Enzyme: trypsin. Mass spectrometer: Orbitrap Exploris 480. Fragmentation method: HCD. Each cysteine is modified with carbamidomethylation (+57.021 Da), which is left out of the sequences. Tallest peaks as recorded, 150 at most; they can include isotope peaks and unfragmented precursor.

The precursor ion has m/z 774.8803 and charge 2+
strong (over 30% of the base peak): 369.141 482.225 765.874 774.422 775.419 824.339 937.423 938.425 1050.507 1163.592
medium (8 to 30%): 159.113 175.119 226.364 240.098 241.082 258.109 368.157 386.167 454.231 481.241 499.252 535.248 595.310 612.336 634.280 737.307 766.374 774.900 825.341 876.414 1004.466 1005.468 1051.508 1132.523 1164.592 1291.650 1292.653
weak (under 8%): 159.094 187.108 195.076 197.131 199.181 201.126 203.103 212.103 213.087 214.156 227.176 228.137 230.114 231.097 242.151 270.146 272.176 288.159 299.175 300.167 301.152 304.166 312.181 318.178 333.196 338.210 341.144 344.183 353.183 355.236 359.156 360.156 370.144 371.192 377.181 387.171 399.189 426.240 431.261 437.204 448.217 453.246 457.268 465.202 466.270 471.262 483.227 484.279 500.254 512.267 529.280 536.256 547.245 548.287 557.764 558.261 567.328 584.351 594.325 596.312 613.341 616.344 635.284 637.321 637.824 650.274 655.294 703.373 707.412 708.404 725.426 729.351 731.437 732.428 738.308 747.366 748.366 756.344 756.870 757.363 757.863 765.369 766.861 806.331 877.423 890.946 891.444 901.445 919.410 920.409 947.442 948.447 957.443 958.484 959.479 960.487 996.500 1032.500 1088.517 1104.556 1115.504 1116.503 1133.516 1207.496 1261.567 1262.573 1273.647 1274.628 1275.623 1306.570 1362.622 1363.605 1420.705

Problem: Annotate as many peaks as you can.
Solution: 937.423 y9 | 824.339 y8 | 1050.507 y10 | 765.874 p-H2O++ | 369.141 b3-NH3 | 482.225 b4-NH3 | 938.425 y9 iso1 | 1163.592 y11 | 766.374 p-H2O++ iso1 | 737.307 y7 | 386.167 b3 | 1051.508 y10 iso1 | 1291.650 y12 | 825.341 y8 iso1 | 175.119 y1 | 258.109 b2 | 535.248 y5 | 595.310 b5-NH3 | 499.252 b4 | 1164.592 y11 iso1 | 240.098 b2-H2O | 368.157 b3-H2O | 481.241 b4-H2O | 1292.653 y12 iso1 | 241.082 b2-NH3 | 612.336 b5 | 650.274 y6 | 230.114 a2 | 594.325 b5-H2O | 242.151 int(QL) | 371.192 int(EQL) | 370.144 b3-NH3 iso1 | 355.236 int(QLL) | 1274.628 y12-NH3 | 214.156 int(QL-CO) | 483.227 b4-NH3 iso1 | 738.308 y7 iso1 | 637.321 y12-H2O++ | 919.410 y9-H2O | 725.426 b6 | 353.183 int(EQL-H2O) | 707.412 b6-H2O | 484.279 int(EQLL) | 806.331 y8-H2O | 377.181 y3 | 227.176 int(LL) | 1420.705 y13 | 1032.500 y10-H2O | 500.254 b4 iso1 | 596.312 b5-NH3 iso1 | 1275.623 y12-NH3 iso1 | 199.181 int(LL-CO) | 536.256 y5 iso1 | 448.217 y4 | 996.500 b9-H2O | 1273.647 y12-H2O | 613.341 b5 iso1 | 637.824 y12-H2O++ iso1 | 920.409 y9-H2O iso1 | 201.126 int(LS) | 387.171 b3 iso1

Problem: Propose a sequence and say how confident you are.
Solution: QEQLLLSSDSASDR
How sure: 99%
Further peaks fit a co-eluting peptide: SVTEQGAELSNEER [z=2] - 187.108 b2 | 547.245 y4 | 634.280 y5 | 747.366 y6 | 947.442 y8 | 1004.466 y9 | 1132.523 y10 | 1261.567 y11 | 1362.622 y12